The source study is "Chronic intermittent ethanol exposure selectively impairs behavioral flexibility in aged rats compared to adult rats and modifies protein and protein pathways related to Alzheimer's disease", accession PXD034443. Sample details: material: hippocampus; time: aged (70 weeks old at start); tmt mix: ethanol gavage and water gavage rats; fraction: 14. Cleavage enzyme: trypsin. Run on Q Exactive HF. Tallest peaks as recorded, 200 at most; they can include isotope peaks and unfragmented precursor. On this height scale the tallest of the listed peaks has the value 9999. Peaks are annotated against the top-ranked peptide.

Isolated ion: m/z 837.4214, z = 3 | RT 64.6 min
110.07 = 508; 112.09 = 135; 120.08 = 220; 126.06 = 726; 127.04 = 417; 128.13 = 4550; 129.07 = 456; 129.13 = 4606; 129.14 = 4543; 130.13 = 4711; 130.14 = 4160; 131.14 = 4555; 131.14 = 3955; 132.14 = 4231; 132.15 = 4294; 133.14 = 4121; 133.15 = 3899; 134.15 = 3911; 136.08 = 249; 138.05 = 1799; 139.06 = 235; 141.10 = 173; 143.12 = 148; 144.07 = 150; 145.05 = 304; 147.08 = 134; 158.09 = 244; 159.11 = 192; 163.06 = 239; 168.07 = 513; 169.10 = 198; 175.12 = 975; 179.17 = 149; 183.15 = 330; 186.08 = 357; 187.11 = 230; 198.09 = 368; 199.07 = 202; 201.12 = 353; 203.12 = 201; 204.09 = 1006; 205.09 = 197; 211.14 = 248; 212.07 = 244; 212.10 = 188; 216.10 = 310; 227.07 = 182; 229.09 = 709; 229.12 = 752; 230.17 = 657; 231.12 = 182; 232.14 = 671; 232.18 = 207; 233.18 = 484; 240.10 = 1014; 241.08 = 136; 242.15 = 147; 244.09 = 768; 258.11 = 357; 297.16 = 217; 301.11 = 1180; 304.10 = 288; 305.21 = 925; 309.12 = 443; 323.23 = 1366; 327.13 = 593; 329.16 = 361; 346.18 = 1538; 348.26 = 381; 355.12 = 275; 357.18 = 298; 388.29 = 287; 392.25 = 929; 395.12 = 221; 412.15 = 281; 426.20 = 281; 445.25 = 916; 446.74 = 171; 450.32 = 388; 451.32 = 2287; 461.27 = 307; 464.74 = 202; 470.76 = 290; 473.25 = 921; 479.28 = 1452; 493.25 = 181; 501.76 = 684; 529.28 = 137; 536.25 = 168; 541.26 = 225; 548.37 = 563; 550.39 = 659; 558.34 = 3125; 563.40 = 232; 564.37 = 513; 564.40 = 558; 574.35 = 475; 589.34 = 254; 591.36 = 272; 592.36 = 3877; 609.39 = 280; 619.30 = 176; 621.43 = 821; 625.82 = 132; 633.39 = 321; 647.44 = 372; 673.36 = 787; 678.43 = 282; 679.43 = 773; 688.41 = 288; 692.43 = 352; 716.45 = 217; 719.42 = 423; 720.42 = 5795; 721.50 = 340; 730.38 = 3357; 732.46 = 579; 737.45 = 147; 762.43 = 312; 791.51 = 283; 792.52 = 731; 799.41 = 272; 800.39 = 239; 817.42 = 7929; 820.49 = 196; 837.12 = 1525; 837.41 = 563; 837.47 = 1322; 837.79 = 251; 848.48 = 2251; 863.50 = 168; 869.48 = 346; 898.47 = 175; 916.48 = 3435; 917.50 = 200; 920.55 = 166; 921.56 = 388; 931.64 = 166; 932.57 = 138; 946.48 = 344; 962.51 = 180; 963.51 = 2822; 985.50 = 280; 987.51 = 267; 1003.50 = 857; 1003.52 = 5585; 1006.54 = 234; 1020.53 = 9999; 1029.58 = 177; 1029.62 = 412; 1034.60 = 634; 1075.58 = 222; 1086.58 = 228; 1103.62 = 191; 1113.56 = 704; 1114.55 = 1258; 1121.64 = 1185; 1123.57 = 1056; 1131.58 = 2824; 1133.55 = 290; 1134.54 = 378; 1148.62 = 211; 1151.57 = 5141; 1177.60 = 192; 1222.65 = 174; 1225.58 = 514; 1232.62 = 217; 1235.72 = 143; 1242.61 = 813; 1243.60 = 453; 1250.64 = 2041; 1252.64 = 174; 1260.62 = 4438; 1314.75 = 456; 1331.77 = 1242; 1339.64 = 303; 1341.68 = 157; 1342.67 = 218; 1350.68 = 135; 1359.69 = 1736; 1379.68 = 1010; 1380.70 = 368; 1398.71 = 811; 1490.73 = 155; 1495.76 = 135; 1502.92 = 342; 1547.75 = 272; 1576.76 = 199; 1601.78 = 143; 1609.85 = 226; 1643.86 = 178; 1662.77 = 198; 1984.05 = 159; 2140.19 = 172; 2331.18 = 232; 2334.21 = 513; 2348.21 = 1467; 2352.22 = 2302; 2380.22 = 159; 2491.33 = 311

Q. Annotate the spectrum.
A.
175.12: y1+
232.14: y2+
346.18: y3+
445.25: y4+
558.34: y5+
673.36: y6+
730.38: y7+
817.42: y8+
916.48: y9+
1003.52: y10+
1131.58: y11+
1260.62: y12+
1359.69: y13+
1490.73: y14+
1547.75: y15+
1662.77: y16+
392.25: b1+
479.28: b2+
592.36: b3+
720.42: b4+
848.48: b5+
963.51: b6+
1020.53: b7+
1151.57: b8+
1250.64: b9+
1379.68: b10+
158.09: y1-NH3+
329.16: y3-NH3+
799.41: y8-H2O+
800.39: y8-NH3+
898.47: y9-H2O+
985.50: y10-H2O+
1113.56: y11-H2O+
1114.55: y11-NH3+
1242.61: y12-H2O+
1243.60: y12-NH3+
1341.68: y13-H2O+
1342.67: y13-NH3+
461.27: b2-H2O+
574.35: b3-H2O+
946.48: b6-NH3+
1003.50: b7-NH3+
1133.55: b8-H2O+
1134.54: b8-NH3+
1576.76: b12-H2O+
564.37: a3+
692.43: a4+
820.49: a5+
1123.57: a8+
1222.65: a9+
159.11: int SV-CO
169.10: int SV-H2O
187.11: int SV
198.09: int QS-H2O
201.12: int SL
203.12: int MV-CO
216.10: int QS
229.12: int VE
231.12: int MV
240.10: int EQ-H2O
242.15: int LQ
244.09: int QD
258.11: int EQ
301.11: int QDG
304.10: int DGM
357.18: int VEQ
112.09: R-NH3 immonium
305.21: whole tag
128.13: reporter
129.13: reporter
129.14: reporter
130.13: reporter
130.14: reporter
131.14: reporter
131.14: reporter
132.14: reporter
132.15: reporter
133.14: reporter
133.15: reporter
134.15: reporter

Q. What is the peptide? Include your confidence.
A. (tmtpro)-SSLQQDGMVEQSVSGDLVNGR - 99%

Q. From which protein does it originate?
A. MICAL-like protein 1 (Micall1, D3ZQL6), residues 321 to 341.

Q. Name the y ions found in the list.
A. y1, y2, y3, y4, y5, y6, y7, y8, y9, y10, y11, y12, y13, y14, y15 and y16.

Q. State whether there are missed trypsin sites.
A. There are none.

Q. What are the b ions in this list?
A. b1, b2, b3, b4, b5, b6, b7, b8, b9 and b10.